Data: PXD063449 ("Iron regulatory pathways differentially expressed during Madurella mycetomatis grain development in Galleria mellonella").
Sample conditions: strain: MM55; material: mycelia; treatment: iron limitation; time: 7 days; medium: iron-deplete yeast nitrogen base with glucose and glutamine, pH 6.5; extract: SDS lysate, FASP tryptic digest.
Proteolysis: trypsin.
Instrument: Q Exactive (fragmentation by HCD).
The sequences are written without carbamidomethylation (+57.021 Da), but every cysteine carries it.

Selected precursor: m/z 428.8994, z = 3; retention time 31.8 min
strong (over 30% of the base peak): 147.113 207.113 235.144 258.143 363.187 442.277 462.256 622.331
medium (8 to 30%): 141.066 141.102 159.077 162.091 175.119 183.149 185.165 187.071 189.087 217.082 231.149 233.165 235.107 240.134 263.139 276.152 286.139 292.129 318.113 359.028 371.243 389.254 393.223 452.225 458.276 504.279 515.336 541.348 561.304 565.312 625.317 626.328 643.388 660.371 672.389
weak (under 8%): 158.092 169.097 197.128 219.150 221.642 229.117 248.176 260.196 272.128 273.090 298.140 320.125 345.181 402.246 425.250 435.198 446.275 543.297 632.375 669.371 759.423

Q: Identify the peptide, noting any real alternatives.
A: KFLDGVYVSEK (0.99)

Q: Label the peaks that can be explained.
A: 147.113 y1 | 248.176 a2 | 258.143 y2-H2O | 276.152 y2 | 286.139 int. LDG | 345.181 y3-H2O | 363.187 y3 | 371.243 b3-H2O | 389.254 b3 | 462.256 y4 | 504.279 b4 | 543.297 b5-H2O | 561.304 b5 | 625.317 y5 | 632.375 a6 | 660.371 b6
Likely interfering peptide: SFGIGGYR [z=2] - 175.119 y1 | 235.107 b2 | 292.129 b3 | 452.225 y4 | 565.312 y5 | 622.331 y6